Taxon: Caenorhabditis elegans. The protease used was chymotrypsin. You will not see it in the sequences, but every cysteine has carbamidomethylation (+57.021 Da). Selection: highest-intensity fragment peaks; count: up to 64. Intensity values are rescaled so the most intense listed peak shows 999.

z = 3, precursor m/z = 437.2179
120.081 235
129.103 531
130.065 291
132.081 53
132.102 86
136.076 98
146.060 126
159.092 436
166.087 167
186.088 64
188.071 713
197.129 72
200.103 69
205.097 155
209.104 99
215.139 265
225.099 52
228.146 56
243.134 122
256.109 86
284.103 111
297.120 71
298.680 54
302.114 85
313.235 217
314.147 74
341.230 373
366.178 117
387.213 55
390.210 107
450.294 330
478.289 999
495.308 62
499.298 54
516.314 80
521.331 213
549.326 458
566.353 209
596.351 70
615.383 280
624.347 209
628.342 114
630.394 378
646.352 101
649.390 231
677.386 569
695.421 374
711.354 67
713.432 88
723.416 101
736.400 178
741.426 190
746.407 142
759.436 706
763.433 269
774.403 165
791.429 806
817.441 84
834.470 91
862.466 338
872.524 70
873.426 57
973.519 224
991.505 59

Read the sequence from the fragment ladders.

Since the precursor at m/z 437.2179 has charge 3+, its neutral mass is 1308.632 Da.

The b ions, taken from the N-terminus, build up from a proton (1.007):
b2 228.146: +227.139 = a mass that would fit A + R, or L/I + N, or Q + V
b3 341.230: +113.084 = L/I
b4 478.289: +137.059 = H
b5 549.326: +71.037 = A
b6 677.386: +128.060 = Q
b7 791.429: +114.043 = N
b8 862.466: +71.037 = A
b9 991.505: +129.039 = E
What remains between the final b ion and the whole peptide (MH+, less water)? 300.12 = a mass that would fit H + Y, or N + W

Reading, N- to C-terminus: (227.139 Da)LHAQNAE(300.12 Da) (unresolved stretches are given as masses). L stands for leucine or isoleucine, which have the same mass.

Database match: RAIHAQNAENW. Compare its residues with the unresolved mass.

227.139 = RA (calculated 227.138)
300.12 = NW (calculated 300.122)
Calculated mass 1308.632 Da; observed 1308.632 Da.

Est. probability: 99%
Identified fragments: 205.097 is y1; 228.146 is b2; 341.230 is b3; 478.289 is b4; 549.326 is b5; 677.386 is b6; 791.429 is b7; 862.466 is b8; 991.505 is b9; 302.114 is y2-17; 774.403 is b7-17; 387.213 is b7-18^2; 313.235 is a3; 450.294 is a4; 521.331 is a5; 649.390 is a6; 763.433 is a7; 834.470 is a8; 314.147 is internal AQN; 159.092 is Imm-W